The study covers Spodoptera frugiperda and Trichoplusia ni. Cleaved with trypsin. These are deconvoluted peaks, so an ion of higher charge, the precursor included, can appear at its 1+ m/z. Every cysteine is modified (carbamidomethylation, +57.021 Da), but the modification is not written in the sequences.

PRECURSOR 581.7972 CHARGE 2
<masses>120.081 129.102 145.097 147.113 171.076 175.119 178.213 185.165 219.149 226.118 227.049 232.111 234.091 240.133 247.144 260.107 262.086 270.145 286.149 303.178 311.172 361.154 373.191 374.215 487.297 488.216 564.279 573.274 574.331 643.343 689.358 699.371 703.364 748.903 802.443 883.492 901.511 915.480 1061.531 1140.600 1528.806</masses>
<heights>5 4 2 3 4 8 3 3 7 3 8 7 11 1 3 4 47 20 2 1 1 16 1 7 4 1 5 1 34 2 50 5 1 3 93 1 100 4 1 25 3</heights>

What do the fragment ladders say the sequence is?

Precursor neutral mass is 1161.580 Da (m/z 581.7972, charge state 2+).

y series, C-terminal residue first, counted from water plus a proton (19.018):
y1 175.119: +156.101 = R
y2 303.178: +128.059 = Q
y3 374.215: +71.037 = A
y4 487.297: +113.082 = L/I
y5 574.331: +87.034 = S
y6 689.358: +115.027 = D
y7 802.443: +113.085 = L/I
y8 901.511: +99.068 = V
From the last y ion up to MH+: 261.08 = a gap, perhaps C(+57.02) + T, or M(+15.99) + N

From a start of one proton (1.007), the b ions read from the N-terminal end:
b2 262.086: +261.079 = a gap, perhaps C(+57.02) + T, or M(+15.99) + N
b3 361.154: +99.068 = V

What the steps support is (261.079 Da)VLDSLAQR; they leave the rest open. Each L may be isoleucine.

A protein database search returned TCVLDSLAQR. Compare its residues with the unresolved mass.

The gap of 261.079 is TC(cam), calculated 261.078.
The peptide's calculated mass is 1161.581 Da.

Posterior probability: 99%
Peak annotations: {"175.119": "y1+", "232.111": "int. CV-CO", "234.091": "a2+", "260.107": "int. CV", "262.086": "b2+", "286.149": "y2-NH3+", "303.178": "y2+", "361.154": "b3+", "373.191": "int. CVL", "374.215": "y3+", "487.297": "y4+", "488.216": "int. CVLD", "574.331": "y5+", "689.358": "y6+", "802.443": "y7+", "883.492": "y8-H2O+", "901.511": "y8+"}